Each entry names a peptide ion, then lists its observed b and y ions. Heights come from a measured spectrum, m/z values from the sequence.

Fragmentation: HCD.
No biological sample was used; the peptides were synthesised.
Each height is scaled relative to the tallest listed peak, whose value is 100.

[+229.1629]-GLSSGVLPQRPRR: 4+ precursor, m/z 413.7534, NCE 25
175.119 (rel. 13) y1
270.500 (rel. 7) y6^3
287.192 (rel. 8) b1
308.195 (rel. 11) y7^3
341.217 (rel. 4) y8^3
360.225 (rel. 15) y9^3
389.235 (rel. 17) y10^3
400.276 (rel. 22) b2
405.246 (rel. 100) y6^2
418.246 (rel. 3) y11^3
428.273 (rel. 1) y3
461.788 (rel. 55) y7^2
487.308 (rel. 22) b3
511.323 (rel. 17) y8^2
539.833 (rel. 45) y9^2
574.340 (rel. 10) b4
583.349 (rel. 20) y10^2
626.865 (rel. 3) y11^2
631.361 (rel. 42) b5
712.432 (rel. 2) y5
730.430 (rel. 27) b6

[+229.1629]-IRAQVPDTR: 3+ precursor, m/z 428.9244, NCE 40
175.119 (rel. 24) y1
244.627 (rel. 4) y4^2
250.181 (rel. 8) b2^2
276.167 (rel. 100) y2
285.700 (rel. 3) b3^2
343.254 (rel. 7) b1
349.729 (rel. 15) b4^2
391.194 (rel. 4) y3
399.263 (rel. 6) b5^2
447.790 (rel. 3) b6^2
488.246 (rel. 15) y4
505.303 (rel. 17) b7^2
570.393 (rel. 15) b3
587.315 (rel. 2) y5
698.451 (rel. 5) b4
786.410 (rel. 3) y7
797.519 (rel. 2) b5

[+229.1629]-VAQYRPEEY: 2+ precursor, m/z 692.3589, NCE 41
182.081 (rel. 16) y1
311.124 (rel. 4) y2
329.239 (rel. 47) b1
400.276 (rel. 52) b2
424.253 (rel. 18) b5^2
528.334 (rel. 100) b3
537.219 (rel. 29) y4
537.301 (rel. 11) b7^2
691.398 (rel. 36) b4
693.320 (rel. 9) y5
856.384 (rel. 10) y6
984.442 (rel. 9) y7
1055.479 (rel. 59) y8

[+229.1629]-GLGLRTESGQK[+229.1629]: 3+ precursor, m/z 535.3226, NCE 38
287.192 (rel. 17) b1
363.745 (rel. 38) b5^2
376.276 (rel. 100) y1
400.276 (rel. 27) b2
414.269 (rel. 5) b6^2
457.297 (rel. 51) b3
478.790 (rel. 39) b7^2
504.334 (rel. 29) y2
522.306 (rel. 8) b8^2
550.817 (rel. 8) b9^2
561.356 (rel. 61) y3
570.381 (rel. 37) b4
602.846 (rel. 20) y9^2
614.846 (rel. 21) b10^2
648.388 (rel. 84) y4
659.388 (rel. 12) y10^2
777.430 (rel. 22) y5
878.478 (rel. 24) y6
1228.685 (rel. 4) b10

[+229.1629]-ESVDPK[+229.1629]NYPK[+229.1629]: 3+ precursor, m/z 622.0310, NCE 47
359.213 (rel. 34) b1
376.276 (rel. 24) y1
446.245 (rel. 40) b2
473.328 (rel. 84) y2
545.313 (rel. 14) b3
554.350 (rel. 3) y5^2
557.829 (rel. 2) b6^2
602.876 (rel. 31) y6^2
614.851 (rel. 5) b7^2
636.392 (rel. 9) y3
660.340 (rel. 100) b4
750.435 (rel. 10) y4
757.393 (rel. 2) b5

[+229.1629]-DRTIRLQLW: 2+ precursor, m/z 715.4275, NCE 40
205.097 (rel. 24) y1
318.181 (rel. 9) y2
345.197 (rel. 38) b1
414.758 (rel. 2) y6^2
436.269 (rel. 10) b5^2
492.811 (rel. 15) b6^2
501.298 (rel. 6) b2
543.333 (rel. 30) y8^2
556.841 (rel. 13) b7^2
602.346 (rel. 2) b3
613.383 (rel. 16) b8^2
715.425 (rel. 100) y5
828.509 (rel. 4) y6
929.557 (rel. 6) y7
1085.658 (rel. 2) y8

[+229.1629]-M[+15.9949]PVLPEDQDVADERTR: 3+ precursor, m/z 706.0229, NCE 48
175.119 (rel. 59) y1
216.638 (rel. 28) y3^2
276.167 (rel. 45) y2
281.159 (rel. 100) y4^2
338.672 (rel. 7) y5^2
374.191 (rel. 9) y6^2
377.206 (rel. 86) b1
423.725 (rel. 56) y7^2
432.268 (rel. 11) y3
474.258 (rel. 4) b2
545.268 (rel. 24) y9^2
561.310 (rel. 32) y4
573.327 (rel. 23) b3
602.781 (rel. 6) y10^2
667.303 (rel. 3) y11^2
676.337 (rel. 4) y5
686.411 (rel. 14) b4
715.829 (rel. 7) y12^2
747.374 (rel. 4) y6
772.371 (rel. 2) y13^2
846.443 (rel. 5) y7
961.470 (rel. 3) y8

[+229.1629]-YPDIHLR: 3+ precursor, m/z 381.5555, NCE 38
175.119 (rel. 53) y1
213.135 (rel. 100) y3^2
269.677 (rel. 7) y4^2
288.203 (rel. 64) y2
375.716 (rel. 1) y6^2
393.234 (rel. 72) b1
425.262 (rel. 39) y3
490.286 (rel. 2) b2
538.346 (rel. 5) y4
605.313 (rel. 36) b3
653.373 (rel. 3) y5
750.426 (rel. 1) y6

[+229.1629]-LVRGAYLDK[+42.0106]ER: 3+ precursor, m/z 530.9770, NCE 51
175.119 (rel. 100) y1
299.716 (rel. 13) b3^2
304.162 (rel. 12) y2
343.254 (rel. 86) b1
363.745 (rel. 5) b5^2
442.323 (rel. 41) b2
445.276 (rel. 12) b6^2
474.267 (rel. 66) y3
559.332 (rel. 21) b8^2
589.294 (rel. 26) y4
702.378 (rel. 15) y5
889.546 (rel. 8) b6
993.500 (rel. 8) y8

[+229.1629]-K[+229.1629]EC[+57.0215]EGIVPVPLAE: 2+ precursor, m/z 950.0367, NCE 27
219.098 (rel. 5) y2
332.182 (rel. 2) y3
429.234 (rel. 100) y4
528.303 (rel. 1) y5
587.428 (rel. 1) b1
588.328 (rel. 13) b6^2
625.356 (rel. 23) y6
637.863 (rel. 63) b7^2
686.389 (rel. 11) b8^2
724.424 (rel. 3) y7
735.923 (rel. 67) b9^2
784.450 (rel. 2) b10^2
840.992 (rel. 10) b11^2
876.501 (rel. 8) b3
1005.544 (rel. 1) b4
1175.649 (rel. 8) b6
1274.718 (rel. 25) b7
1470.839 (rel. 11) b9

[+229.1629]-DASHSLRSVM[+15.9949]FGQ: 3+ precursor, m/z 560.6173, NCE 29
147.076 (rel. 48) y1
204.098 (rel. 28) y2
320.666 (rel. 10) b4^2
345.197 (rel. 8) b1
351.166 (rel. 9) y3
364.182 (rel. 8) b5^2
416.234 (rel. 3) b2
498.202 (rel. 1) y4
498.775 (rel. 7) b7^2
503.266 (rel. 12) b3
542.291 (rel. 7) b8^2
591.825 (rel. 29) b9^2
640.325 (rel. 1) b4
665.343 (rel. 100) b10^2
738.877 (rel. 22) b11^2
767.388 (rel. 52) b12^2
840.403 (rel. 1) y7
953.487 (rel. 1) y8
1040.519 (rel. 3) y9

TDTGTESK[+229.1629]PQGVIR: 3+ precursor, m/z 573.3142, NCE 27
175.119 (rel. 17) y1
217.082 (rel. 33) b2
318.130 (rel. 9) b3
335.206 (rel. 20) y6^2
375.151 (rel. 3) b4
444.293 (rel. 4) y4
513.835 (rel. 15) y7^2
525.269 (rel. 14) b8^2
557.351 (rel. 36) y8^2
621.872 (rel. 34) y9^2
669.404 (rel. 95) y6
672.396 (rel. 33) y10^2
700.907 (rel. 69) y11^2
751.430 (rel. 100) y12^2
808.944 (rel. 12) y13^2

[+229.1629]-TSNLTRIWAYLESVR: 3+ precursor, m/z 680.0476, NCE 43
175.119 (rel. 100) y1
274.187 (rel. 9) y2
331.218 (rel. 16) b1
361.219 (rel. 47) y3
418.250 (rel. 12) b2
451.766 (rel. 23) b6^2
490.262 (rel. 13) y4
508.309 (rel. 5) b7^2
532.293 (rel. 47) b3
601.348 (rel. 13) b8^2
603.346 (rel. 13) y5
636.867 (rel. 34) b9^2
645.377 (rel. 27) b4
646.859 (rel. 3) y10^2
697.383 (rel. 2) y11^2
718.398 (rel. 38) b10^2
746.425 (rel. 10) b5
753.925 (rel. 2) y12^2
766.409 (rel. 21) y6
774.940 (rel. 13) b11^2
810.946 (rel. 2) y13^2
837.446 (rel. 28) y7
839.462 (rel. 19) b12^2
854.462 (rel. 5) y14^2
882.978 (rel. 7) b13^2
932.512 (rel. 5) b14^2
1023.526 (rel. 23) y8
1136.610 (rel. 12) y9

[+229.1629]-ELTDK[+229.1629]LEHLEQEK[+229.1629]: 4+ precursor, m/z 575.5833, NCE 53
359.213 (rel. 71) b1
376.276 (rel. 70) y1
472.297 (rel. 37) b2
475.610 (rel. 2) b8^3
505.318 (rel. 31) y2
523.318 (rel. 100) b5^2
573.345 (rel. 15) b3
579.860 (rel. 34) b6^2
633.377 (rel. 16) y3
644.382 (rel. 34) b7^2
688.371 (rel. 82) b4
712.911 (rel. 2) b8^2
762.419 (rel. 10) y4